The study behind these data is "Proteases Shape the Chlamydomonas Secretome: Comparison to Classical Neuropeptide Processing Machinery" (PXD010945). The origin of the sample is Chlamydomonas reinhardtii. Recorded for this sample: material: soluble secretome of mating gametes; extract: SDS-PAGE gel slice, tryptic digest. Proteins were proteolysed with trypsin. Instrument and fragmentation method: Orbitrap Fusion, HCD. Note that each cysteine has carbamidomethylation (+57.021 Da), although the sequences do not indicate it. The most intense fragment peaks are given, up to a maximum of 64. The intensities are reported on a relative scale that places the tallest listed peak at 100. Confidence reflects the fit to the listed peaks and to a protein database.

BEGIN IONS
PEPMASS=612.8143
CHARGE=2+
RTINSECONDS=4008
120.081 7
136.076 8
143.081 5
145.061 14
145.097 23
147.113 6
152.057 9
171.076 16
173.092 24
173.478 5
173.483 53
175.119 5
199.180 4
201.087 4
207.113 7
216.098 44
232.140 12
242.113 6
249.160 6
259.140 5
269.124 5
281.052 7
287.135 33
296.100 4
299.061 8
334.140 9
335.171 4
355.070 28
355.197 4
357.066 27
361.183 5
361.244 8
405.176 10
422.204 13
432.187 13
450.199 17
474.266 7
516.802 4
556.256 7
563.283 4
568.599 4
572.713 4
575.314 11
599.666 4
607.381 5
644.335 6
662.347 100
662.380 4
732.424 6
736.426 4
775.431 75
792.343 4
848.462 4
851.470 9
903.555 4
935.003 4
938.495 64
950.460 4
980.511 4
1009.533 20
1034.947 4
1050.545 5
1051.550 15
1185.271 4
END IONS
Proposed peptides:
1. SGAAYISTLEGR | high, 99%
Modified residues: none
Molecular formula: C52H85N15O19
Mass error: -0.5 ppm
Matched intensity: 55%
Backbone bonds with an ion: 10 of 11
Protein's organism: Chlamydomonas reinhardtii
Precursor neutral mass: 1223.614 Da
Order not shown by the fragments: S1-G2
Peak identities: 136.076 is imm Y, 143.081 is internal AA, 145.061 is b_2, 175.119 is y_1, 216.098 is b_3, 232.140 is y_2, 259.140 is a_4, 269.124 is b_4-H2O, 287.135 is b_4, 361.183 is y_3, 422.204 is a_5, 432.187 is b_5-H2O, 450.199 is b_5, 474.266 is y_4, 563.283 is b_6, 575.314 is y_5, 644.335 is y_6-H2O, 662.347 is y_6, 775.431 is y_7, 938.495 is y_8, 1009.533 is y_9
Probably mixed in: TAAENEFVTLK, charge 2, m/z 611.82; its peaks: 147.113 is y_1, 173.092 is b_2, 361.244 is y_3, 607.381 is y_5, 736.426 is y_6, 1050.545 is y_9